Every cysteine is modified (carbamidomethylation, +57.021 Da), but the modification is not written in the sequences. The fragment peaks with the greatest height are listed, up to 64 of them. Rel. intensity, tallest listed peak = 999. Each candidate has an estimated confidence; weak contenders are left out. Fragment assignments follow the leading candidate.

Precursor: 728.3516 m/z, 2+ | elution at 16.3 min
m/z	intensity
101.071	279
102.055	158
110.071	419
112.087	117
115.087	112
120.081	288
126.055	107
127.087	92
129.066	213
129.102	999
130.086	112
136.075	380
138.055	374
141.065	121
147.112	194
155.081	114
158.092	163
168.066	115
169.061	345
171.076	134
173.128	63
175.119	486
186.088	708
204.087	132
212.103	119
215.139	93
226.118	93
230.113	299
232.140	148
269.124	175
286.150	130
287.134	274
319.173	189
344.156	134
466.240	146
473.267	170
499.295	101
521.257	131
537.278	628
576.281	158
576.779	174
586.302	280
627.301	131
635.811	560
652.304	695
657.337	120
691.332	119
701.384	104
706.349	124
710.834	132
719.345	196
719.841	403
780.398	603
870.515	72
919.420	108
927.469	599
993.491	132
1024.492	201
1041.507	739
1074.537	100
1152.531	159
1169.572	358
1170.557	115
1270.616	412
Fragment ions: 175.12 (y1) | 232.14 (y2) | 319.17 (y3) | 466.24 (y4) | 537.28 (y5) | 652.30 (y6) | 780.40 (y7) | 927.47 (y8) | 1041.51 (y9) | 521.26 (y9++) | 1169.57 (y10) | 1270.62 (y11) | 635.81 (y11++) | 186.09 (b2) | 287.13 (b3) | 919.42 (b8) | 1024.49 (y9-NH3) | 1152.53 (y10-NH3) | 576.28 (y10-H2O++) | 576.78 (y10-NH3++) | 627.30 (y11-NH3++) | 691.33 (y12-NH3++) | 169.06 (b2-NH3) | 269.12 (b3-H2O) | 158.09 (a2) | 719.35 (precursor-H2O++) | 719.84 (precursor-NH3++) | 212.10 (internal-QT-H2O) | 230.11 (internal-QT) | 344.16 (internal-TQN) | 101.07 (imm(Q)) | 112.09 (imm(R-NH3)) | 120.08 (imm(F))
Potential peptides:
  GQTQNFKDAFSGR - secure
PTMs: none
Elemental formula: C62H94N20O21
Theoretical neutral mass: 1454.6902 Da
Precursor error: -1.1 ppm
Backbone bonds with an ion: 11 of 12
From protein: Cystine/glutamate transporter (SLC7A11, Q9UPY5)
Location: 216-228

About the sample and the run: Organism of origin: Homo sapiens. Sample details: material: extracellular vesicles from monocyte-derived macrophages. Digestion was done with trypsin. Peptide fragmentation: HCD.